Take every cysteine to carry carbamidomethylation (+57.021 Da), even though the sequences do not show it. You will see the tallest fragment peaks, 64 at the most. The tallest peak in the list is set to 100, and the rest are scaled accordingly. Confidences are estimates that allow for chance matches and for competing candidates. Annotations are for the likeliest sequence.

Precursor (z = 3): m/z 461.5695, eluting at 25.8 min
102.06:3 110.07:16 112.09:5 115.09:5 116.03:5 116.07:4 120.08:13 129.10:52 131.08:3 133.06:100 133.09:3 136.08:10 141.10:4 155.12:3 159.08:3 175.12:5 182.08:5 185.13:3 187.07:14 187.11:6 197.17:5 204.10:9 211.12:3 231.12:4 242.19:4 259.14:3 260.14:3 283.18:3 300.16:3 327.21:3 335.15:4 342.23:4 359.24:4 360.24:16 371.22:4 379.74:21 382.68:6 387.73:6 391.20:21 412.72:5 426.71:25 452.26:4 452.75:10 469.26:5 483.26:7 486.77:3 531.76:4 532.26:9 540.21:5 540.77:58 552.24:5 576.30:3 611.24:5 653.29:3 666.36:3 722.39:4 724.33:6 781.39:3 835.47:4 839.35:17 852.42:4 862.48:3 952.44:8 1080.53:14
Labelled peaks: y1+ 133.06, y2+ 204.10, b2+ 242.19, b6+ 666.36, b7+ 781.39, b7++ 391.20, b8+ 852.42, b8++ 426.71, b9++ 483.26, b10+ 1080.53, b10++ 540.77, y1-NH3+ 116.03, y2-NH3+ 187.07, b7-NH3++ 382.68, b10-H2O++ 531.76, b10-NH3++ 532.26, SA-CO internal 131.08, SA internal 159.08, AL internal 185.13, DAL internal 300.16, imm(E) 102.06, imm(H) 110.07
Candidates: {"KLSAEHDALDVAN": 0.99}
Precursor mass error: +2.1 ppm | Intensity explained: 52% | Backbone bonds with an ion: 8 of 12 | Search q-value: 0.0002 | Observed mass: 1381.687 Da | Order not shown by the fragments: K1-L2, S3-H6

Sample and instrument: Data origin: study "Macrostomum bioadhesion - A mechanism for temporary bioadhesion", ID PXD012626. Sample origin: Macrostomum lignano. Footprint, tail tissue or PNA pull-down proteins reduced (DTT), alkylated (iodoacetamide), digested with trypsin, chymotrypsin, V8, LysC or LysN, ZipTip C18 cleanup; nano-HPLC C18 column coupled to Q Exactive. The sample: strain: DV1; material: tail tissue; extract: deglycosylated. Digestion of the proteins employed Lys-N. Data were collected with HCD fragmentation on Q Exactive.